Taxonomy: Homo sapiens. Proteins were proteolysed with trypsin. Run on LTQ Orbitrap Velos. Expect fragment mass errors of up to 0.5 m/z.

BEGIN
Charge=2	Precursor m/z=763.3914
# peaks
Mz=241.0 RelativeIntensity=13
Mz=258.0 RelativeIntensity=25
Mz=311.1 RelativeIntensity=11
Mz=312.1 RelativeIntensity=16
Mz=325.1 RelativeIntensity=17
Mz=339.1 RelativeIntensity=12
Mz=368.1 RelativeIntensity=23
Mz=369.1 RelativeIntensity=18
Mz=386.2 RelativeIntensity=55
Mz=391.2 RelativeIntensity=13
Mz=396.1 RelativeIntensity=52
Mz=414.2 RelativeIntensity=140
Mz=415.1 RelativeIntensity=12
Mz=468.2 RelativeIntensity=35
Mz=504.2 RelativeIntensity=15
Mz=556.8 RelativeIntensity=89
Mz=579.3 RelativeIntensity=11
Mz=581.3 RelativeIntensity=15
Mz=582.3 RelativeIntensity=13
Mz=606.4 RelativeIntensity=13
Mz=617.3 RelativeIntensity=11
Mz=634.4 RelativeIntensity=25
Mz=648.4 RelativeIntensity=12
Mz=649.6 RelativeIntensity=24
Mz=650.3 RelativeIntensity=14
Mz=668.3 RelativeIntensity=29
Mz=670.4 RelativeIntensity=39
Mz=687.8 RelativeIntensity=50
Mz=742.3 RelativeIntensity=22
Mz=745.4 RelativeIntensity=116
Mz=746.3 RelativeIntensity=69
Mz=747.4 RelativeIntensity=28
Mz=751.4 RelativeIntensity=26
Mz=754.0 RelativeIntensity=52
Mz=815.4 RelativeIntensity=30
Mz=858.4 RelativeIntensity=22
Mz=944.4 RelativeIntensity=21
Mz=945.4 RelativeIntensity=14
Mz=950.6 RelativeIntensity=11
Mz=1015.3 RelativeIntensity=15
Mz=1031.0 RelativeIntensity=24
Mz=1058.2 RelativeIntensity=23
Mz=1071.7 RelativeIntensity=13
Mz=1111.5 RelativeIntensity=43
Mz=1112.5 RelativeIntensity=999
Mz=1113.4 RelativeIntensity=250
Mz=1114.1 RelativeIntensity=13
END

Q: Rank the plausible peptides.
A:
#1 GEAGVPAEFSIWTR[Label:13C(6)] - 99%

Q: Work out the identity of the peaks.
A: 1112.5 y9, 1113.4 y9 iso1, 414.2 b5, 556.8 y9^2, 386.2 a5, 396.1 b5-H2O, 670.4 y12^2, 468.2 y3, 815.4 y6, 668.3 y5, 258.0 b3, 858.4 b9, 944.4 y7, 581.3 y4, 415.1 b5 iso1

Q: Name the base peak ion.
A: m/z 1112.5 corresponds to y9, i.e. the last 9 residues (PAEFSIWTR), charge 1+.

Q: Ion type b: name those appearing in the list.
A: b3, b5 and b9.

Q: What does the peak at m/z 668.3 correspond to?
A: The ion y5 accounts for m/z 668.3: the last 5 residues (SIWTR), charge 1+.